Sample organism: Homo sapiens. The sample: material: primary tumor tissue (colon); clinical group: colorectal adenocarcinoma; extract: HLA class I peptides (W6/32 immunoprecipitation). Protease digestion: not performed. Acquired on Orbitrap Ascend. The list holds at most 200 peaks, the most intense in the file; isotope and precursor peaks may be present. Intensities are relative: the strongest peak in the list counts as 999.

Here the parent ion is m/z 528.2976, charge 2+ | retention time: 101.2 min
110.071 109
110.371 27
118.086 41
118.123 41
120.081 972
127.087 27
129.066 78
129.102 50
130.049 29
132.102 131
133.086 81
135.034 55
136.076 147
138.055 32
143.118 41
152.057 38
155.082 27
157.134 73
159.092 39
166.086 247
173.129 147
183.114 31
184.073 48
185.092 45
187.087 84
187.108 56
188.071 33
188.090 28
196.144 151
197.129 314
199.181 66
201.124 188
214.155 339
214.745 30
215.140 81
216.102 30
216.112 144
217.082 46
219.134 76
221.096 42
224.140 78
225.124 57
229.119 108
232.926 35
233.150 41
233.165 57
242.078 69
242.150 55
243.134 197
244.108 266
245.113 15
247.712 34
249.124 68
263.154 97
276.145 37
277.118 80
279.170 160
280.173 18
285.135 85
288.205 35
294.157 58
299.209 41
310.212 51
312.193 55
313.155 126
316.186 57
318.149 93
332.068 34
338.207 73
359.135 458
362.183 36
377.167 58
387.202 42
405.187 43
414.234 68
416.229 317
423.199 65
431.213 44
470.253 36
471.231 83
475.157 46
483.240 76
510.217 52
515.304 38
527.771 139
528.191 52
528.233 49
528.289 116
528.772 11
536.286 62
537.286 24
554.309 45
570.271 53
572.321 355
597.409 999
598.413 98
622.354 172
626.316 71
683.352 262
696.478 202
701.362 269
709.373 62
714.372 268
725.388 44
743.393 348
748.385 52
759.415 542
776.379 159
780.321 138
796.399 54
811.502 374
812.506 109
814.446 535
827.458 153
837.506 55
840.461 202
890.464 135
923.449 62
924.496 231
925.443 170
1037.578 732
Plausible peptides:
* QILEGVHFL | 0.99
Calculated monoisotopic mass: 1054.5811 Da
Precursor mass error: -0.5 ppm
Bond coverage: 6 of 8
Species: Homo sapiens
Precursor neutral mass: 1054.581 Da
Order not fixed by the main ion series: Q1-I2, G5-V6
Matched peaks: imm. H (110.071), imm. F (120.081), y1 (132.102), a2 (214.155), b2-H2O (224.140), b2-NH3 (225.124), b2 (242.150), y2 (279.170), y2 isotope (280.173), internal GVH (294.157), b3-NH3 (338.207), y3 (416.229), internal EGVH (423.199), y5 (572.321), b6-H2O (622.354), y6-H2O (683.352), y6 (701.362), b7-H2O (759.415), y7 (814.446), b8 (924.496)
Probably mixed in: GWDVPVILR (2+, m/z 527.81): b2 (244.108), y2 (288.205), b3 (359.135), y5 (597.409), y6 (696.478), y7 (811.502)